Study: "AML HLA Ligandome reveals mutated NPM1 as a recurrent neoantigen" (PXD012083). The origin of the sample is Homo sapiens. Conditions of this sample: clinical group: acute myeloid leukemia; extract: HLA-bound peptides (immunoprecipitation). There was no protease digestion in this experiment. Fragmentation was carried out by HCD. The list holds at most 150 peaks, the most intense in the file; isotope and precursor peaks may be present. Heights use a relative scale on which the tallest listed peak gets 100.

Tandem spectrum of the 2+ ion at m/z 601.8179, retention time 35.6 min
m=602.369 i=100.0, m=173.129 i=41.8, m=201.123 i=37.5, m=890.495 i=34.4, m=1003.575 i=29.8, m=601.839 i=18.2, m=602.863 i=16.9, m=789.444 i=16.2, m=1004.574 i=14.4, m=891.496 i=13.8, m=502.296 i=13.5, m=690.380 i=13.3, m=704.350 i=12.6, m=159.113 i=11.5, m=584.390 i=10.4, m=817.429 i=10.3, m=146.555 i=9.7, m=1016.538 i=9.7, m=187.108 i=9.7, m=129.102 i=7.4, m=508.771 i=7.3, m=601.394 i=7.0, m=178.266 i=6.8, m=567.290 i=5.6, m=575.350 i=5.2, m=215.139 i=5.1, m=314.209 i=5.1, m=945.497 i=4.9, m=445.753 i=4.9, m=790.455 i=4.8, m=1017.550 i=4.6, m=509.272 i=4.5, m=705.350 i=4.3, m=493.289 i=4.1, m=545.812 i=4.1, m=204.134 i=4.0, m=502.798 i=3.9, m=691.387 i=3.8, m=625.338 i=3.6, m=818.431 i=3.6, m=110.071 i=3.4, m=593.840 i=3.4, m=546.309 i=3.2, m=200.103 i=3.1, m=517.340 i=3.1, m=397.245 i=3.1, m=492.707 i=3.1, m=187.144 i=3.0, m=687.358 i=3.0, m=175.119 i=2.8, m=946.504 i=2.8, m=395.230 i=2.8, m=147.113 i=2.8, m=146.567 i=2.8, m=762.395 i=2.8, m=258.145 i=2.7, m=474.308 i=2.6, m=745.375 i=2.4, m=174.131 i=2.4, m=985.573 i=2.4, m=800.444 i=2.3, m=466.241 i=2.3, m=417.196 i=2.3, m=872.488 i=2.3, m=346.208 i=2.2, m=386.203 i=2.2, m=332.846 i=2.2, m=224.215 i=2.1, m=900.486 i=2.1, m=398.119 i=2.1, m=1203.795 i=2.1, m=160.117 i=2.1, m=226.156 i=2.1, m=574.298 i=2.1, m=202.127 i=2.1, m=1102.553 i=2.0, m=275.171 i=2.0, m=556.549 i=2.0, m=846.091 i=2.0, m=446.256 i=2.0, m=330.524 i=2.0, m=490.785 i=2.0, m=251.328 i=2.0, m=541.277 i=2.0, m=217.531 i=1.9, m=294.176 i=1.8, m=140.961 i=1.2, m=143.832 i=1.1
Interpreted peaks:
mz,ion
110.071,imm. H
159.113,a2
160.117,a2 13C
175.119,y1
187.108,b2
258.145,b3
386.203,b4
466.241,y4
508.771,y9++
509.272,y9++ 13C
567.290,y5
704.350,y6
705.350,y6 13C
817.429,y7
818.431,y7 13C
945.497,y8
946.504,y8 13C
1016.538,y9
1017.550,y9 13C
Proposed peptide: SVAQLHTAGYR [very strong, 99%]
Chemical formula: C52H83N17O16
Calculated monoisotopic mass: 1201.6204 Da
Precursor error: +0.7 ppm
Backbone bonds with an ion: 7 of 10
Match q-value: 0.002
Organism: Homo sapiens
Neutral mass: 1201.621 Da
Order not shown by the fragments: S1-V2, A8-Y10